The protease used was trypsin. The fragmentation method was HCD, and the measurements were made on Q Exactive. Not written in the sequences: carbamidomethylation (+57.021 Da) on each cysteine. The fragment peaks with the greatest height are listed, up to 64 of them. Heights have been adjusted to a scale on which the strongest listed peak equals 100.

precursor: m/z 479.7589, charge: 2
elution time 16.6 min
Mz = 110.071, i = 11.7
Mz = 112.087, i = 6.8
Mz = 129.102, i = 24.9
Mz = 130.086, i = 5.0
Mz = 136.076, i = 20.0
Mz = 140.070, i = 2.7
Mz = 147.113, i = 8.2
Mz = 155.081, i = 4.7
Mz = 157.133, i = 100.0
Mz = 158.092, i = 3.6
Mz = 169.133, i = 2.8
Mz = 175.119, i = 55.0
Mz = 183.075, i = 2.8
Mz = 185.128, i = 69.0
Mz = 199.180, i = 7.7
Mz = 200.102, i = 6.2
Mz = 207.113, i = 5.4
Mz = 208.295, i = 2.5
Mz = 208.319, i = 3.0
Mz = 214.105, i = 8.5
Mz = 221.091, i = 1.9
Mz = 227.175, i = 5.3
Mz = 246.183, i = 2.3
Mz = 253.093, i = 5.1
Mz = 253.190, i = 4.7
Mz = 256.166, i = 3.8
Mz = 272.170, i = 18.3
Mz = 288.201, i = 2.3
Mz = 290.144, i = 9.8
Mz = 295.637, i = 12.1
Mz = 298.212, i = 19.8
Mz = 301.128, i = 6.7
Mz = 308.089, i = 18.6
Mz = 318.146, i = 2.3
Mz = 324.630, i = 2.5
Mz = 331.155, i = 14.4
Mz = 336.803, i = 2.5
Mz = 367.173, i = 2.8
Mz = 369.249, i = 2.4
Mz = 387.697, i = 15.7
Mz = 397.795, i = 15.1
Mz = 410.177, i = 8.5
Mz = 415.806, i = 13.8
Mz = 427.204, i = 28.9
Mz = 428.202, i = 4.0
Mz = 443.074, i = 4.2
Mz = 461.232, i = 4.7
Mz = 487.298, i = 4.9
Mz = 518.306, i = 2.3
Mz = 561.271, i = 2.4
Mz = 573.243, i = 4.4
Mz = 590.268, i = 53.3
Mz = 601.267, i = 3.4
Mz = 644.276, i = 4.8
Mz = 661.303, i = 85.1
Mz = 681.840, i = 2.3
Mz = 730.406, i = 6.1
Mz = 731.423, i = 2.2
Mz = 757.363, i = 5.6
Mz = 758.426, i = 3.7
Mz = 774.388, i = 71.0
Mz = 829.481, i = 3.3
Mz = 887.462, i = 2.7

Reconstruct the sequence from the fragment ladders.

The precursor at m/z 479.7589 with charge 2+ has a neutral mass of 957.503 Da.

The y series is read from the C-terminus and starts from water plus a proton (19.018):
y1 175.119: +156.101 = R
y2 290.144: +115.025 = D
y3 427.204: +137.060 = H
y4 590.268: +163.064 = Y
y5 661.303: +71.035 = A
y6 774.388: +113.085 = L/I
End of the y ladder to MH+: 184.12 = tentatively A + L/I, order unknown

The b series is read from the N-terminus and starts from a proton (1.007):
b2 185.128: +184.121 = tentatively A + L/I, order unknown
b3 298.212: +113.084 = L/I
b4 369.249: +71.037 = A

These steps get as far as (184.121 Da)LAYHDR, leaving the gaps open. Mass does not tell L from I, so L stands for either.

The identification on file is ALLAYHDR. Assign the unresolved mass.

Gap 184.121 -> AL (184.121)
Calculated mass 957.503 Da; observed 957.503 Da.

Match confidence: confident
Fragment ions: imm(H) (110.071); imm(R-NH3) (112.087); imm(Y) (136.076); a2 (157.133); y1-NH3 (158.092); y1 (175.119); b2 (185.128); int LL-CO (199.180); int LL (227.175); int HD (253.093); y2 (290.144); y4++ (295.637); b3 (298.212); int YH (301.128); y5++ (331.155); b4 (369.249); y6++ (387.697); y3-NH3 (410.177); y3 (427.204); y4-NH3 (573.243); y4 (590.268); y5-NH3 (644.276); y5 (661.303); y6-NH3 (757.363); y6 (774.388)